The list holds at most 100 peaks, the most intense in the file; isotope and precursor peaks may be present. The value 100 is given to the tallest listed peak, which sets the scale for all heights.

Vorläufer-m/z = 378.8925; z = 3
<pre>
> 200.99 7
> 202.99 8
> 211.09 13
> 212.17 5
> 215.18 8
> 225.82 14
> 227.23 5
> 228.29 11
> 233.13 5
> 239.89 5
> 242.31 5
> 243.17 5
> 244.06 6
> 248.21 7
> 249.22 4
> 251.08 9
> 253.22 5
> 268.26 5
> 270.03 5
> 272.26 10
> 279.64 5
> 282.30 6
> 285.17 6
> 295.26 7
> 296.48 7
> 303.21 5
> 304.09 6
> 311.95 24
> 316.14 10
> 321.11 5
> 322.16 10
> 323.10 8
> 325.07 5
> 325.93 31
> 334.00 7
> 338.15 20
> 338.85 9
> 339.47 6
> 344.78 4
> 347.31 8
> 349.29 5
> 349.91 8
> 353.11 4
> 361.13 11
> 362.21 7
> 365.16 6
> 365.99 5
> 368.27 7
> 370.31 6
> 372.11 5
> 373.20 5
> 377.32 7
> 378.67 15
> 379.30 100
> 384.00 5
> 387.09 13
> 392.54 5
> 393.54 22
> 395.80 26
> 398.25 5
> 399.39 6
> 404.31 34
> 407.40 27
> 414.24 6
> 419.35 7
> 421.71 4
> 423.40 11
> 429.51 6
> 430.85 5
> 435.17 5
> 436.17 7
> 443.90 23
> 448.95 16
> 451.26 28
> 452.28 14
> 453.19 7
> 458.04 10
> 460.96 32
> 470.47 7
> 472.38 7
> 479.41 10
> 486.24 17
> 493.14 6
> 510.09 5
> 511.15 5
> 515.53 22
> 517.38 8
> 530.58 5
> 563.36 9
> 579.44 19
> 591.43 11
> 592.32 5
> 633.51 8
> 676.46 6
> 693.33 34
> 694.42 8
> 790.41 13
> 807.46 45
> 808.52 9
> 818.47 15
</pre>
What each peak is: 338.15 (y2 +YR) | 451.26 (y3 +I) | 579.44 (y4 +K) | 693.33 (y5 +N) | 347.31 (y5^2) | 807.46 (y6 +N) | 404.31 (y6^2) | 460.96 (y7^2 +I) | 517.38 (y8^2 +I) | 215.18 (b2 +TI) | 399.39 (b7^2) | 694.42 (y5+i) | 808.52 (y6+i)
Suggested sequence: TIINNKIYR
Confidence: almost certain, 99%
Other contenders: none found
Chemical formula: C51H87N15O14
Calculated monoisotopic mass: 1133.6557 Da
Precursor error: -0.0 ppm
Backbone bonds with an ion: 7 of 8
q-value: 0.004
Organism: Caenorhabditis elegans
Measured neutral mass: 1133.656 Da
Stretches of unproven order: Y8-R9

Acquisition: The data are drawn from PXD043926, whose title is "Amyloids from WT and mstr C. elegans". The sample originates from Caenorhabditis elegans. Sample details: strain: N2; genotype: wild type; material: whole worms; time: young adult; extract: amyloid enrichment (water-recovered, NaCl-precipitated insoluble fraction). For digestion, trypsin was used. Run on Orbitrap Fusion Lumos, fragmented with HCD. Fragment m/z values are accurate only to about 0.5.